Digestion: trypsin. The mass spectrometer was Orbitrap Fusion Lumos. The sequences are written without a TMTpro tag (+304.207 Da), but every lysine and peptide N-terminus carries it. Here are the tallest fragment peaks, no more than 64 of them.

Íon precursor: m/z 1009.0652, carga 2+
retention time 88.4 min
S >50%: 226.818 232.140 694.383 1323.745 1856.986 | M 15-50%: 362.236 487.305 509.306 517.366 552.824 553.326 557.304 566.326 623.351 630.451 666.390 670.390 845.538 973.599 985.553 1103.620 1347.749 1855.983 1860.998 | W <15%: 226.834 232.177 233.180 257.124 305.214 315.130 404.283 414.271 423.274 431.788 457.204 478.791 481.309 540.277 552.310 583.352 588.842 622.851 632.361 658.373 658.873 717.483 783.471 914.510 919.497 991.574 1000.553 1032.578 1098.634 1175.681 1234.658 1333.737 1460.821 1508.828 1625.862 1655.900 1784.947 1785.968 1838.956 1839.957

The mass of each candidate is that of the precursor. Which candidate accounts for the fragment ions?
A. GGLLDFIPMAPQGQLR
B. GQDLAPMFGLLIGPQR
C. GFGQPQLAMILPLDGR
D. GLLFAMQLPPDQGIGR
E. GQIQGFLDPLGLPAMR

Pick C, GFGQPQLAMILPLDGR.

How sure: 99%
Labelled peaks:
m/z 232.140: y2
m/z 305.214: intact tag
m/z 362.236: b1
m/z 481.309: a2
m/z 509.306: b2
m/z 540.277: y5-17
m/z 557.304: y5
m/z 566.326: b3
m/z 666.390: a4
m/z 670.390: y6
m/z 694.383: b4
m/z 783.471: y7
m/z 914.510: y8
m/z 919.497: b6
m/z 985.553: y9
m/z 1000.553: parent-17^2+
m/z 1032.578: b7
m/z 1098.634: y10
m/z 1103.620: b8
m/z 1234.658: b9
m/z 1323.745: y12
m/z 1347.749: b10
m/z 1460.821: b11
m/z 1508.828: y14
m/z 1655.900: y15